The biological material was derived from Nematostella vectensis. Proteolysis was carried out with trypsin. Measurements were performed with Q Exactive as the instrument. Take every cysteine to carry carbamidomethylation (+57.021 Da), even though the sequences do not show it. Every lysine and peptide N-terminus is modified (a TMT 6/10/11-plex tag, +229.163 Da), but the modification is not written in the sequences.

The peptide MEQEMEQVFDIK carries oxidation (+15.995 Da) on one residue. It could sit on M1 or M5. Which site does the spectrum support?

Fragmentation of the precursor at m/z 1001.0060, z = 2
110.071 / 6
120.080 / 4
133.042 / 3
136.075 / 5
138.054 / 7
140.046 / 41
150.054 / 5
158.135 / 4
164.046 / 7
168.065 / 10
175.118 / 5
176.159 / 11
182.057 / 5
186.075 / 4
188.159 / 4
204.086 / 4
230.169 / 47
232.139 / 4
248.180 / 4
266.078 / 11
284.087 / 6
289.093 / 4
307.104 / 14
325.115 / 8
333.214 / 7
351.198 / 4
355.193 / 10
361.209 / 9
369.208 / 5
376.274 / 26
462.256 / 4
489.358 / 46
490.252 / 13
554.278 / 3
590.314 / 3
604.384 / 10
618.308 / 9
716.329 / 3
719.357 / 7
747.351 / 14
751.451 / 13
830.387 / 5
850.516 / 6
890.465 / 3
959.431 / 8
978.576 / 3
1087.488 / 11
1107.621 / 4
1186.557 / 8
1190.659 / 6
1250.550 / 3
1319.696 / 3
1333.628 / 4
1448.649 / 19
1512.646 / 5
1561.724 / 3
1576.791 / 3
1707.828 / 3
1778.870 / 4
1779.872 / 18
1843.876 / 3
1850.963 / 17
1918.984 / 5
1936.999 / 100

Answer: M5 (MEQEM[Oxidation]EQVFDIK). It is M5, and not M1, that fits b1 at 361.209, b2 at 490.252 and b4 at 747.351.

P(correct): 0.99
Peak labels: 120.080 [imm F] | 230.169 [whole tag] | 333.214 [a1] | 361.209 [b1] | 376.274 [y1] | 462.256 [a2] | 489.358 [y2] | 490.252 [b2] | 590.314 [a3] | 604.384 [y3] | 618.308 [b3] | 719.357 [a4] | 747.351 [b4] | 751.451 [y4] | 830.387 [b5-CH4SO] | 850.516 [y5] | 959.431 [b6-CH4SO] | 978.576 [y6] | 1087.488 [b7-CH4SO] | 1107.621 [y7] | 1186.557 [b8-CH4SO] | 1190.659 [y8-CH4SO] | 1250.550 [b8] | 1319.696 [y9-CH4SO] | 1333.628 [b9-CH4SO] | 1448.649 [b10-CH4SO] | 1512.646 [b10] | 1561.724 [b11-CH4SO] | 1576.791 [y11-CH4SO]